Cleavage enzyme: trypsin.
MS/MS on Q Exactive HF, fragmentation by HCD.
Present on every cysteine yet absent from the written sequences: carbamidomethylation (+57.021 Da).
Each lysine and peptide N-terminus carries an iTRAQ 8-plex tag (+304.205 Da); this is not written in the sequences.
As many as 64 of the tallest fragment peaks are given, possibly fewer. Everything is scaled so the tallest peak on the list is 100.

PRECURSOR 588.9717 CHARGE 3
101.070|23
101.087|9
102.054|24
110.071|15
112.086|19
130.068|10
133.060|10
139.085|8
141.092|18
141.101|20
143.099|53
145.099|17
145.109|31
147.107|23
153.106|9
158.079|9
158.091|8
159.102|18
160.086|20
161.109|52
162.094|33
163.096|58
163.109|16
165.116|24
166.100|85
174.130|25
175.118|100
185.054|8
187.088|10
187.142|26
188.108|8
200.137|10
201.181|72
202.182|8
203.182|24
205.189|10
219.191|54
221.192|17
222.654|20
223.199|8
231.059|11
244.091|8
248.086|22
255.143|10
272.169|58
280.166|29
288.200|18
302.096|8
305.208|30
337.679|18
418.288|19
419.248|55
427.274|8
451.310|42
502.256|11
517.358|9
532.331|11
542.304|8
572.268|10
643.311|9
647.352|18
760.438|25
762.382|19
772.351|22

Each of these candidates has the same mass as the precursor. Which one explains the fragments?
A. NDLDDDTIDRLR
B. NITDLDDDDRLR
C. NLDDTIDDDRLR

Answer: C
The b and y ions that match come to 7 for A, 7 for B and 9 for C.

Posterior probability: 99%
Identified fragments:
  175.12 y_1
  288.20 y_2
  222.65 y_3++
  280.17 y_4++
  337.68 y_5++
  502.26 y_8++
  419.25 b_1
  532.33 b_2
  647.35 b_3
  762.38 b_4
  158.09 y_1-NH3
  427.27 y_3-NH3
  542.30 y_4-NH3
  772.35 y_6-NH3
  112.09 imm R-NH3
  305.21 intact tag